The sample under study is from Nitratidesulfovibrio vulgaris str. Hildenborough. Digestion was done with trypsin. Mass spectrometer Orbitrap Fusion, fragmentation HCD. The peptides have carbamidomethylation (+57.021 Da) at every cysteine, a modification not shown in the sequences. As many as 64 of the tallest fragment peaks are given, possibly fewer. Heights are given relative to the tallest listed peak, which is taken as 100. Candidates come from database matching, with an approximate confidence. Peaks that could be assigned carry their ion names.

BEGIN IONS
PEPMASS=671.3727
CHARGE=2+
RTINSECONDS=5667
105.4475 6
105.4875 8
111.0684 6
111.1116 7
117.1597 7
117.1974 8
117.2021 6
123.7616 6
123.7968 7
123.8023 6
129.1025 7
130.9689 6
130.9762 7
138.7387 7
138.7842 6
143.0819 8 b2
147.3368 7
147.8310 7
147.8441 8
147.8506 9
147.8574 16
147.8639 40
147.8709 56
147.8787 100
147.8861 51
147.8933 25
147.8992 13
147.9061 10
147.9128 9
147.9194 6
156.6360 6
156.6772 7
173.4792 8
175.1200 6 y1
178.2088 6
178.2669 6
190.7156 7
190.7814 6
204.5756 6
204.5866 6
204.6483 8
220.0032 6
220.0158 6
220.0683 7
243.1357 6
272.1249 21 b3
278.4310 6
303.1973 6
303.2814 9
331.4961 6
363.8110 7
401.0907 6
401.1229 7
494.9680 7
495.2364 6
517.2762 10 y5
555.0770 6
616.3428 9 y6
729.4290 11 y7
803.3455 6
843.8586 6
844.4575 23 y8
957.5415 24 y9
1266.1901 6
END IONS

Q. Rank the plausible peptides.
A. AAELLDIVGLGDR - 0.99